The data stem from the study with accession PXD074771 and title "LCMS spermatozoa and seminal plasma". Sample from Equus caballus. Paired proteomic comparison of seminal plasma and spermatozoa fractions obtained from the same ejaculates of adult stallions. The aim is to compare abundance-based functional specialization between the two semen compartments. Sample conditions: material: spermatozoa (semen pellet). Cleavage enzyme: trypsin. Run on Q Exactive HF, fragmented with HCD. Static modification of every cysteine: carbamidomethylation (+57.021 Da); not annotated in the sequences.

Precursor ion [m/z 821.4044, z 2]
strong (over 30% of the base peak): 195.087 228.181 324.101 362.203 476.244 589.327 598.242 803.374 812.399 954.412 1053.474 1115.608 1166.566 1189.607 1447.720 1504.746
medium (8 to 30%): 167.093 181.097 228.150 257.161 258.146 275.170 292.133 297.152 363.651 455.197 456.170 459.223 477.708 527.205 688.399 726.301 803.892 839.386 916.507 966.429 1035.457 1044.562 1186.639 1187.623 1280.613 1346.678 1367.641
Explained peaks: 195.087 [b2] | 812.399 [precursor-H2O++] | 1053.474 [b10] | 954.412 [b9] | 362.203 [y3] | 1504.746 [y14] | 589.327 [y5] | 476.244 [y4] | 598.242 [b6] | 1447.720 [y13] | 1115.608 [y10] | 1166.566 [b11] | 839.386 [b8] | 258.146 [y2-NH3] | 688.399 [y6] | 916.507 [y8] | 1044.562 [y9] | 527.205 [b5] | 726.301 [b7] | 1280.613 [b12] | 459.223 [y4-NH3] | 1346.678 [y12] | 456.170 [b4] | 257.161 [y2-H2O] | 1186.639 [y11] | 477.708 [b9++] | 1367.641 [b13] | 1035.457 [b10-H2O] | 275.170 [y2] | 167.093 [a2] | 363.651 [b7++]
Top hit: HGTCAAQLDVLNSQK (prob. 0.99)
PTMs: only the fixed ones; Elemental formula: C67H112N22O24S; Bonds covered: 13 of 14; Protein match: Ribonuclease T2 (RNASET2, F6XNT7); Species: Equus caballus; Order taken from the database: Q14-K15